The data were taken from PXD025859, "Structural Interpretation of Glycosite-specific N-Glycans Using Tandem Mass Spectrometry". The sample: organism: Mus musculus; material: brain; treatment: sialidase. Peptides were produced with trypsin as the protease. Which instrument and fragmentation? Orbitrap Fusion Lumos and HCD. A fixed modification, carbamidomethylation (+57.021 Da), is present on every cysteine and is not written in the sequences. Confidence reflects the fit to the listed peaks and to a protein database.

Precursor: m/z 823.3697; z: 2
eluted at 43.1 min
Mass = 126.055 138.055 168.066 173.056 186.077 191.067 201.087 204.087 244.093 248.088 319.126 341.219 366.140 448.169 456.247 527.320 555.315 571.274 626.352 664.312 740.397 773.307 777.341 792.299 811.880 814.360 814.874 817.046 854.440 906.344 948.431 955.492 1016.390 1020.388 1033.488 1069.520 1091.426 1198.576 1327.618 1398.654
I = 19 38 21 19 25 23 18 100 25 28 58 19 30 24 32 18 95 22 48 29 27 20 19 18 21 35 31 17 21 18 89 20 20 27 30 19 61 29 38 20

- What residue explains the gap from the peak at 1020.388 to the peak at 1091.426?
  The residue matching the gap of 71.038 is alanine (A), residue mass 71.037.

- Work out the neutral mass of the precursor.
  The m/z less the proton mass (1.00728), all multiplied by 2, is 1644.725 Da.

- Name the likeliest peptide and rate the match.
  LVQDVANNTNEEAGDG [high]

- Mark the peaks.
  173.056	y(2)-H2O
191.067	y(2)
201.087	EA internal
244.093	QD internal
248.088	y(3)
319.126	y(4)
341.219	b(3)
448.169	y(5)
456.247	b(4)
527.320	a(5)
555.315	b(5)
626.352	b(6)
740.397	b(7)
792.299	y(8)
814.360	p-H2O++
854.440	b(8)
906.344	y(9)
955.492	b(9)
1020.388	y(10)
1091.426	y(11)
1198.576	b(11)
1327.618	b(12)
1398.654	b(13)

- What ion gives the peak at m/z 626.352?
  m/z 626.352 = b(6); the first 6 residues (LVQDVA), charge 1+.

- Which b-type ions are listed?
  b3, b4, b5, b6, b7, b8, b9, b11, b12 and b13.